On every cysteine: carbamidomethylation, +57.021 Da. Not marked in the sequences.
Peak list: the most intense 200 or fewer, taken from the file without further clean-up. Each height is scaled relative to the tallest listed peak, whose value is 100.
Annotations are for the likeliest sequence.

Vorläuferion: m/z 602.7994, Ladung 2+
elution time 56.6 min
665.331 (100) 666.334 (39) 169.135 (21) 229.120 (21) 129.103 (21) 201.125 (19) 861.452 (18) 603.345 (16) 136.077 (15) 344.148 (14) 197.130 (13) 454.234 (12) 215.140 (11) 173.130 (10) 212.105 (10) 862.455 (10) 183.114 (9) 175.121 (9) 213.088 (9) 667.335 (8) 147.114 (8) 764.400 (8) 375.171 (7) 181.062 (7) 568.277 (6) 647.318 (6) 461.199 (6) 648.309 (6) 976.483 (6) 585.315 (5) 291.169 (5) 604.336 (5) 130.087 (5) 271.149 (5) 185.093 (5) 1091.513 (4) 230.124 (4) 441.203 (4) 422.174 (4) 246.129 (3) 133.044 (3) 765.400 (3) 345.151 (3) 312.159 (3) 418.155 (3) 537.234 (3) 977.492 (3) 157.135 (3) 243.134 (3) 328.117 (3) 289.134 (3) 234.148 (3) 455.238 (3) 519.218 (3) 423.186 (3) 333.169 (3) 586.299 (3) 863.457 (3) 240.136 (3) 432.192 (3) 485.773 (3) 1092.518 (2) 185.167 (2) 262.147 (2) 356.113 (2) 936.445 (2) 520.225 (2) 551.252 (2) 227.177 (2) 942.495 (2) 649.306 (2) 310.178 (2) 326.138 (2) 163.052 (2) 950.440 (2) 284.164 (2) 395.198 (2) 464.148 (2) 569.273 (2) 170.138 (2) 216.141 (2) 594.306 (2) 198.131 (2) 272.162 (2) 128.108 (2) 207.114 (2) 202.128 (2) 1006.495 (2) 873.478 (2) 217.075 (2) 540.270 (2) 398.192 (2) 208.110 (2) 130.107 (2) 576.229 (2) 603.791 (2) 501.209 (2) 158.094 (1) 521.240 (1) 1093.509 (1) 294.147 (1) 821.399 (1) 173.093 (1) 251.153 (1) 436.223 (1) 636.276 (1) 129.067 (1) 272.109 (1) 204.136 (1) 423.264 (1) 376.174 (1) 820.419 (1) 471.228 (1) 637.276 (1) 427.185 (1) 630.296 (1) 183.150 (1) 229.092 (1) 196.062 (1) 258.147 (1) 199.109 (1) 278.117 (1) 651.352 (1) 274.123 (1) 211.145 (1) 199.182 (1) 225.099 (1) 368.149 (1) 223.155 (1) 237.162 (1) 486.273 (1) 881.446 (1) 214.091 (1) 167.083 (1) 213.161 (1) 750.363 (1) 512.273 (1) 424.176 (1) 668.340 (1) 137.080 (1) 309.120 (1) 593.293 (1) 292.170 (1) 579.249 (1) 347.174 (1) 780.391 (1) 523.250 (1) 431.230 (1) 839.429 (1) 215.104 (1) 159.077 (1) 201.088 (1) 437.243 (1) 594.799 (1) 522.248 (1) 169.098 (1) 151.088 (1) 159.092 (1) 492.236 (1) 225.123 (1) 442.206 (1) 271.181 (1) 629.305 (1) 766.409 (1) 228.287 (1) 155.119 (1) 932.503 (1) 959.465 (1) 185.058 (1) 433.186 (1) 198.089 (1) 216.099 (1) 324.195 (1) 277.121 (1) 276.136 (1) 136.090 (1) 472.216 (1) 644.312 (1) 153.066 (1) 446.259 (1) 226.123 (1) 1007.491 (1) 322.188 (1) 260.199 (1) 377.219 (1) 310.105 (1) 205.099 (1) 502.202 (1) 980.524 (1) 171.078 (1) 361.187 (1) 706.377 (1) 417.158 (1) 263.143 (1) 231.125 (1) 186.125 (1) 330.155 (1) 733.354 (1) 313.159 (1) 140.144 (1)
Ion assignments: 147.114 y1, 234.148 y2, 291.169 y3, 454.234 y4, 568.277 y5, 665.331 y6, 333.169 y6 2+, 764.400 y7, 861.452 y8, 431.230 y8 2+, 976.483 y9, 1091.513 y10, 229.120 b2, 344.148 b3, 441.203 b4, 540.270 b5, 129.103 y1-H2O, 130.087 y1-NH3, 436.223 y4-H2O, 551.252 y5-NH3, 647.318 y6-H2O, 648.309 y6-NH3, 326.138 b3-H2O, 733.354 b7-H2O, 201.125 a2, 512.273 a5, 169.135 internal PV-CO, 185.093 internal DP-CO, 197.130 internal PV, 212.105 internal PN, 213.088 internal DP, 278.117 internal NY, 312.159 internal DPV, 328.117 internal DDP, 375.171 internal PNY, 422.174 internal NYGS, 427.185 internal DDPV, 432.192 internal PNYG, 136.077 immonium Y, 130.107 y1-H2O isotope, 137.080 immonium Y isotope, 170.138 internal PV-CO isotope, 198.131 internal PV isotope, 202.128 a2 isotope, 214.091 internal DP isotope, 230.124 b2 isotope, 231.125 b2 2nd isotope, 292.170 y3 isotope, 345.151 b3 isotope, 376.174 internal PNY isotope, 442.206 b4 isotope, 455.238 y4 isotope, 649.306 y6-NH3 isotope, 666.334 y6 isotope, 667.335 y6 2nd isotope, 668.340 y6 3rd isotope, 765.400 y7 isotope, 766.409 y7 2nd isotope, 862.455 y8 isotope, 863.457 y8 2nd isotope, 977.492 y9 isotope, 1092.518 y10 isotope
Leading candidate: LDDPVPNYGSK
Posterior probability: 0.99
Elemental formula: C53H81N13O19
Calculated mass: 1203.5772 Da
Explained intensity: 64%
Bond coverage: 10 of 10
Measured neutral mass: 1203.584 Da
Order taken from the database: none

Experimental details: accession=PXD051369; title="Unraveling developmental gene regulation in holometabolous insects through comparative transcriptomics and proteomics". Origin (species): Bombyx mori. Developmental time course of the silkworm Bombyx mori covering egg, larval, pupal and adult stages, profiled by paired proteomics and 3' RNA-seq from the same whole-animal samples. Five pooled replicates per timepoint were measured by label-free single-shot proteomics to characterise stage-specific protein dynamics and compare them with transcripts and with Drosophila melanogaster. Experimental condition: material: whole animal; time: egg, freshly laid (white); stage: egg. Enzymatic digestion was performed using trypsin. Acquisition: HCD on Orbitrap Exploris 480.